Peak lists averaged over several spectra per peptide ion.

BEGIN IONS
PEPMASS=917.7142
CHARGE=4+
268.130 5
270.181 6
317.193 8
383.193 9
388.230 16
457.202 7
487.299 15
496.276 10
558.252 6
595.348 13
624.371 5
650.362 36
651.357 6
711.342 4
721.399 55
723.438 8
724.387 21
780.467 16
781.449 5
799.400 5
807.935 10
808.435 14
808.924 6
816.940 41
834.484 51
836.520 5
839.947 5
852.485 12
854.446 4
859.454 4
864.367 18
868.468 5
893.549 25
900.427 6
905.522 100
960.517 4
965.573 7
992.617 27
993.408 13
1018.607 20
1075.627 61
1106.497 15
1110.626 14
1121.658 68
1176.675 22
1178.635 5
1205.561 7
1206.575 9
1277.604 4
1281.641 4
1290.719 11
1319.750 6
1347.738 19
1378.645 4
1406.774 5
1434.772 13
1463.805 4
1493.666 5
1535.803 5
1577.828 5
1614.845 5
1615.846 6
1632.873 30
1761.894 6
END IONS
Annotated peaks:
864.367 y8
993.408 y9
1106.497 y10
1205.561 y11
1206.575 y11 M+1
Peptide call: VLHSAWLNSHYQTGLKNLLDTAVLEGTDEESAR (0.60)

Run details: Material from Escherichia coli was analysed. Tandem mass spectra were obtained by HCD.